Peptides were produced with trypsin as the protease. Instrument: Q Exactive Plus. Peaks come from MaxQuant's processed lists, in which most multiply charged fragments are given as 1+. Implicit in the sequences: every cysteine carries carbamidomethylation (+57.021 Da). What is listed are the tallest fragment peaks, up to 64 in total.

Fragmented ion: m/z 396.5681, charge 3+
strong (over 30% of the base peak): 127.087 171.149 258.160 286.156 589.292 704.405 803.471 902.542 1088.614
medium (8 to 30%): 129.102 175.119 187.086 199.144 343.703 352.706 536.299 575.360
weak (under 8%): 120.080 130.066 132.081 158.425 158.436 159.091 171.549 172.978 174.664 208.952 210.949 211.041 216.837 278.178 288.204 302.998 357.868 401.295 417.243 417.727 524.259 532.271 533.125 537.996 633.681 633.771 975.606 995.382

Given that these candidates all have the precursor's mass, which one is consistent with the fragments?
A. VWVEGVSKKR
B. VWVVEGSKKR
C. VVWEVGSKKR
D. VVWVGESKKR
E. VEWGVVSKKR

Answer: B

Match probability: 99%
Assigned peaks: [(159.091, "imm(W)"), (171.149, "internal VV-CO"), (175.119, "y(1)"), (199.144, "internal VV"), (258.160, "a(2)"), (286.156, "b(2)"), (343.703, "y(6)-H2O²⁺"), (352.706, "y(6)²⁺"), (536.299, "y(9)-NH3²⁺"), (575.360, "y(5)"), (704.405, "y(6)"), (803.471, "y(7)"), (902.542, "y(8)"), (1088.614, "y(9)")]